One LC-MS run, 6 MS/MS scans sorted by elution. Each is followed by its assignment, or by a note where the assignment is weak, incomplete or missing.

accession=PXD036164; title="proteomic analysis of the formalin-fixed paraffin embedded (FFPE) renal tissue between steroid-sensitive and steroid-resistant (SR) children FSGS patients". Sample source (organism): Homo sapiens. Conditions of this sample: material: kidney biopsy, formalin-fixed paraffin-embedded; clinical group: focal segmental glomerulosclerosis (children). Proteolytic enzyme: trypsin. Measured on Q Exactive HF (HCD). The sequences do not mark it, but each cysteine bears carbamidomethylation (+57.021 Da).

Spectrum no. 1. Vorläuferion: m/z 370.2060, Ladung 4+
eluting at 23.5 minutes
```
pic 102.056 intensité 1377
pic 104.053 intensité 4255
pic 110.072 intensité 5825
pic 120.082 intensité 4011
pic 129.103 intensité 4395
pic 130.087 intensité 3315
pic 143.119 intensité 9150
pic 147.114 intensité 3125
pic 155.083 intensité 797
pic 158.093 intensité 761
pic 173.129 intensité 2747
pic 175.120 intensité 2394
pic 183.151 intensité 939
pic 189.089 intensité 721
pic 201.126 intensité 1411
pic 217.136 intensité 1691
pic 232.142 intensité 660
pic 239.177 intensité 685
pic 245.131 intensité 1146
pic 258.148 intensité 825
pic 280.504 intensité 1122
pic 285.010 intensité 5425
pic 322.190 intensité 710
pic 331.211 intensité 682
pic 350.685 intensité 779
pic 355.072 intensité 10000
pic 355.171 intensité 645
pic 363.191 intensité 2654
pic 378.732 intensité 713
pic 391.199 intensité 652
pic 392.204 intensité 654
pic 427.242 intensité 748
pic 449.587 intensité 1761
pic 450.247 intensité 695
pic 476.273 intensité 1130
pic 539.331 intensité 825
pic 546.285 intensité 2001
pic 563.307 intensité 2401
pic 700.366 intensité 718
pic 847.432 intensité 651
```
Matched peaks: {"y1+": 147.114, "y3+": 363.191, "y4+": 476.273, "y5+": 563.307, "y6+": 700.366, "y6++": 350.685, "y7+": 847.432, "y9++": 546.285, "y11+++": 449.587, "b2+": 245.131, "y1-H2O+": 129.103, "y1-NH3+": 130.087, "y2-H2O+": 258.148, "a2+": 217.136, "SL-CO internal": 173.129, "SL internal": 201.126, "E immonium": 102.056, "M immonium": 104.053, "H immonium": 110.072, "F immonium": 120.082}
Possible peptides:
1) MIK(+14.02)PFFHSLSEK, probability 0.90
Elemental formula: C70H108N16O17S; Error: +10.1 ppm; Bond coverage: 9 of 11

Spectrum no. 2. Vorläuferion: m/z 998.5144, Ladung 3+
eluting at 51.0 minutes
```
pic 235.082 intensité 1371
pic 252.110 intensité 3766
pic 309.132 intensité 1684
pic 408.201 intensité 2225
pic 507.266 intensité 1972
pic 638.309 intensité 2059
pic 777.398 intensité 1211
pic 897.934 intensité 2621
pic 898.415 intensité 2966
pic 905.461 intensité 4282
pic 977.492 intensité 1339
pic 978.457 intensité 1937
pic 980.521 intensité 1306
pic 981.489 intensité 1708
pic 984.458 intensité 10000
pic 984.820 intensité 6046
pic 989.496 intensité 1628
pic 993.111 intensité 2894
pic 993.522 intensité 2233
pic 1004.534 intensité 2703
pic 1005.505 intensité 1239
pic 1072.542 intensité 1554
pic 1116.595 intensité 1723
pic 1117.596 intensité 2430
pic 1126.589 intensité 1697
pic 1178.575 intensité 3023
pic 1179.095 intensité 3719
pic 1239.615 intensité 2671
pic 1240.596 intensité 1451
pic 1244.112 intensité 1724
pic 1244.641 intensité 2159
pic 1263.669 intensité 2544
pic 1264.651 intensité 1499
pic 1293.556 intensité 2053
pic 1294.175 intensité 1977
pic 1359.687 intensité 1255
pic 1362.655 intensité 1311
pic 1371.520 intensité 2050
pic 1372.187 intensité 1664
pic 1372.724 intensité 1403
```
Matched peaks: {"y8+": 777.398, "y10+": 905.461, "y11+": 1004.534, "y12+": 1117.596, "y14+": 1359.687, "y24++": 1244.112, "b2+": 252.110, "b3+": 309.132, "b4+": 408.201, "b5+": 507.266, "b6+": 638.309, "b2-NH3+": 235.082}
Possible peptides:
1) NHGVVMPDANK(+14.02)ENTLNQLVGAAFGAAGQR, probability 0.20
2) NHGVVMPDANKE(+14.02)NTLNQLVGAAFGAAGQR, probability 0.10
3) NHGVVMPD(+14.02)ANKENTLNQLVGAAFGAAGQR, probability 0.05
The peaks do not settle the modification site.

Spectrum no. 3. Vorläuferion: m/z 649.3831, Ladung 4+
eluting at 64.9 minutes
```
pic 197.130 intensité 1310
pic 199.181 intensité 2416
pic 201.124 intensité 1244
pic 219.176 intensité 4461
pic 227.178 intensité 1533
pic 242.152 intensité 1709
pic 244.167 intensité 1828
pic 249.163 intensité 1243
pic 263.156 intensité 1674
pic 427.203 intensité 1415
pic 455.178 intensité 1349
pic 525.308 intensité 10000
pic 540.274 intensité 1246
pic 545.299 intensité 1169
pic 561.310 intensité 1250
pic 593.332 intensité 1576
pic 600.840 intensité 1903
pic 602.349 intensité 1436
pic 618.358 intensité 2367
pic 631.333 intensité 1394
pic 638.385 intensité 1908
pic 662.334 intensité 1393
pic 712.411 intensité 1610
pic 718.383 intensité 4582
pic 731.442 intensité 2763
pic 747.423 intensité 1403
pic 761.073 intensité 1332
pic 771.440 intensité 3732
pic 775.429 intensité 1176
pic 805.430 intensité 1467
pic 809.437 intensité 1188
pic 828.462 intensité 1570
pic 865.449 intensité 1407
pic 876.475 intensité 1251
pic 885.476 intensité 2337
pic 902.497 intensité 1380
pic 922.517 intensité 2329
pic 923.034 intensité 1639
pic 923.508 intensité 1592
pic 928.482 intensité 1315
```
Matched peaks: {"y2+": 244.167, "y5+": 525.308, "y5++": 263.156, "y6+": 638.385, "y15++": 828.462, "y20+++": 747.423, "b2+": 227.178, "b6+": 712.411, "b16++": 922.517, "y16-H2O++": 876.475, "a2+": 199.181, "GAI internal": 242.152}
Possible peptides:
1) ILKEDILNYLEK(+14.02)QTGAILPPSPK, probability 0.15
2) ILK(+14.02)EDILNYLEKQTGAILPPSPK, probability 0.10
3) ILKEDILNYLE(+14.02)KQTGAILPPSPK, probability 0.05
The peaks do not settle the modification site.

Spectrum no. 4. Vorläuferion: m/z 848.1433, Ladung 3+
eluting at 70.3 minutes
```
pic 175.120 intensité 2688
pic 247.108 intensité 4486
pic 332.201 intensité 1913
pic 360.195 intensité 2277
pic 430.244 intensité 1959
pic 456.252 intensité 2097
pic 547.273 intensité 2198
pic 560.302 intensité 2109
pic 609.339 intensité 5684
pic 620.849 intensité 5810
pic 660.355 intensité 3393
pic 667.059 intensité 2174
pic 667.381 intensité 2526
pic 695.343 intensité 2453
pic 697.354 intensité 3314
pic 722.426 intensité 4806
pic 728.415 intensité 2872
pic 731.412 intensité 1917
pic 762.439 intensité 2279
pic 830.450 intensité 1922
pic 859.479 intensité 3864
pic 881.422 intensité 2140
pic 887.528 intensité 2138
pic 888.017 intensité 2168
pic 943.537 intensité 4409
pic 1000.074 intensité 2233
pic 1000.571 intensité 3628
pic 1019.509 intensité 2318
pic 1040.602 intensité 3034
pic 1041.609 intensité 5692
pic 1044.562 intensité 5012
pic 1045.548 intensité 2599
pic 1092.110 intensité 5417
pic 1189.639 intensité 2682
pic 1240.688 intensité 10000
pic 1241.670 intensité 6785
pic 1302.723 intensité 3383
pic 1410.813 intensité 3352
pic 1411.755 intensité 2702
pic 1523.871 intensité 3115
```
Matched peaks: {"y1+": 175.120, "y5+": 609.339, "y6+": 722.426, "y7+": 859.479, "y7++": 430.244, "y9+": 1044.562, "y11+": 1240.688, "y11++": 620.849, "y14+": 1523.871, "y14++": 762.439, "y18++": 1000.074, "y20++": 1092.110, "y20+++": 728.415, "b2+": 247.108, "b3+": 360.195, "b11+": 1189.639, "b12+": 1302.723, "a3+": 332.201, "y18++ 13C": 1000.571}
Possible peptides:
1) (+27.99)-FALPSPQHILGLPVGQHIYLSAR, probability 0.75

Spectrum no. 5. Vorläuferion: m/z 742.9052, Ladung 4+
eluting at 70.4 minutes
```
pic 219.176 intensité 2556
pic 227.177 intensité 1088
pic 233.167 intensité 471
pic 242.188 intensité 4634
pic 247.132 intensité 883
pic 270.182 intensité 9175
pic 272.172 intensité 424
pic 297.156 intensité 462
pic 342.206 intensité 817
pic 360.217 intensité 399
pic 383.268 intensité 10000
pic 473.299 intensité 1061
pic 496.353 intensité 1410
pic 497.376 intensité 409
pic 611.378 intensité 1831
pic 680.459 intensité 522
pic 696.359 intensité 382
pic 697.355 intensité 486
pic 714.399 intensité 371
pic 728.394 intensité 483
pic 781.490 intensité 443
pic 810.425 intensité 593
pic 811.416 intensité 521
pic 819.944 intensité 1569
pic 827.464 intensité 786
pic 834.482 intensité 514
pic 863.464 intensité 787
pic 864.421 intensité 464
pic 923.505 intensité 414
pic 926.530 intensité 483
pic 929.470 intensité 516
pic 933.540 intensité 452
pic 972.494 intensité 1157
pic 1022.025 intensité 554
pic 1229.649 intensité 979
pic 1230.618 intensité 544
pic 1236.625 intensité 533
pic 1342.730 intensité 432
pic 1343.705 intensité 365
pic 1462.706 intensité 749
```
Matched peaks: {"y10+": 1229.649, "y11+": 1342.730, "y14++": 819.944, "y15++": 863.464, "y17++": 972.494, "y18++": 1022.025, "y26+++": 923.505, "b8+": 728.394, "b9+": 827.464, "b10+": 926.530, "y14-NH3++": 811.416, "b9-NH3+": 810.425}
Possible peptides:
1) ISALQSAGVVVSMSPAQLGTTIYK(+14.02)EFEK, probability 0.20
2) ISALQSAGVVVSMSPAQLGTTIYKE(+14.02)FEK, probability 0.05
3) ISALQSAGVVVSMSPAQLGTTIYKEFE(+14.02)K, probability 0.05
The peaks do not settle the modification site.

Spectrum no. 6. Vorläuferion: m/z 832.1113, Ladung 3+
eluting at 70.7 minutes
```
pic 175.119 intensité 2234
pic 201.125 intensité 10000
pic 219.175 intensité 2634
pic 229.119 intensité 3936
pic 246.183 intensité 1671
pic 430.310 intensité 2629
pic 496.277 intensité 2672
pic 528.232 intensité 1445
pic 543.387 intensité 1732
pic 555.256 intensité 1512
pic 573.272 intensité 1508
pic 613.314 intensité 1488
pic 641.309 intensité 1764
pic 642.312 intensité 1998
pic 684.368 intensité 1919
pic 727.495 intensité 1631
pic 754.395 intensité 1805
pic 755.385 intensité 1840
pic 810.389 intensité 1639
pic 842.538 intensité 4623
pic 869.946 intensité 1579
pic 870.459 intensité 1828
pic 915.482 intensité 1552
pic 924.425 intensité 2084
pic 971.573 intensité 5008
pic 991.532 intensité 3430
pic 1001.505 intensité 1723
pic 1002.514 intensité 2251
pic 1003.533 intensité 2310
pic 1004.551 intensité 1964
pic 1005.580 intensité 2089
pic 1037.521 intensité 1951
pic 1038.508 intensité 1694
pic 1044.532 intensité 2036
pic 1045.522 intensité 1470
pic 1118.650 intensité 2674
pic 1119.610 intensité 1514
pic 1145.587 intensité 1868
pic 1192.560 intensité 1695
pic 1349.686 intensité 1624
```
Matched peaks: {"y2+": 246.183, "y4+": 430.310, "y5+": 543.387, "y7+": 727.495, "y8+": 842.538, "y9+": 971.573, "y10+": 1118.650, "b2+": 229.119, "b8+": 915.482, "b9+": 1044.532, "b10+": 1145.587, "a2+": 201.125}
Possible peptides:
1) DIEQSIK(+14.02)SETSGSFEDALLAIVK, probability 0.55
2) DIE(+14.02)QSIKSETSGSFEDALLAIVK, probability 0.20
3) DIEQSIKSE(+14.02)TSGSFEDALLAIVK, probability 0.05
The peaks do not settle the modification site.